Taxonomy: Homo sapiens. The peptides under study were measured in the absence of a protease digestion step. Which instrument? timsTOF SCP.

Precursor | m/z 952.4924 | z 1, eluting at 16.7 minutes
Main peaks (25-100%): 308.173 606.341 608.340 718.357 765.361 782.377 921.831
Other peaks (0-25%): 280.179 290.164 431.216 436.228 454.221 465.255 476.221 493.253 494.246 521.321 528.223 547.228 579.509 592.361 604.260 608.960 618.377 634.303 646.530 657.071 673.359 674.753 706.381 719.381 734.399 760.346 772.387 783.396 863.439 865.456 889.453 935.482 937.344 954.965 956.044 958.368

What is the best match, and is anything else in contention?
1) GLHGQLQEA (99%)

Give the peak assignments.
a3: 280.179
b3: 308.173
internal-LHGQ: 436.228
a5: 465.255
b5-NH3: 476.221
b5: 493.253
b6: 606.341
b7: 734.399
y7-NH3: 765.361
y7: 782.377
b8: 863.439

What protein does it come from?
Ribosome-binding protein 1 (RRBP1, Q9P2E9), residues 938 to 946.